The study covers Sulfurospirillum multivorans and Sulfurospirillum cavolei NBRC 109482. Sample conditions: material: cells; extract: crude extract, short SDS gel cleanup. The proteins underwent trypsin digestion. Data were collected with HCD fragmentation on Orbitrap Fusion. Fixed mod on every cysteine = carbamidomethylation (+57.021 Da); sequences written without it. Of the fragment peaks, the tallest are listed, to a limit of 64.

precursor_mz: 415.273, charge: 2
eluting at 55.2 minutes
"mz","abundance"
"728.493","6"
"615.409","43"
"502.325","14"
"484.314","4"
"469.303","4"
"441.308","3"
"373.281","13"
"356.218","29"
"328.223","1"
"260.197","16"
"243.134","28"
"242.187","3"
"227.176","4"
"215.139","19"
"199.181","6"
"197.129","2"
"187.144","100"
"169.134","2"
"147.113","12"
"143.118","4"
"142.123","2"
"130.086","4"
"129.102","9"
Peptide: TLIELLK
Confidence: 0.50
Could also be: TIIELLK (prob. 0.50)
Leucine and isoleucine cannot be told apart here.
Precursor neutral mass: 828.531 Da
Identified fragments (first sequence): y1-H2O 129.102, y1-NH3 130.086, y1 147.113, a2 187.144, b2-H2O 197.129, internal LI-CO 199.181, b2 215.139, internal LI 227.176, y2-H2O 242.187, internal IE 243.134, y2 260.197, b3 328.223, internal LIE 356.218, y3 373.281, internal LIEL 469.303, y4-H2O 484.314, y4 502.325, y5 615.409, y6 728.493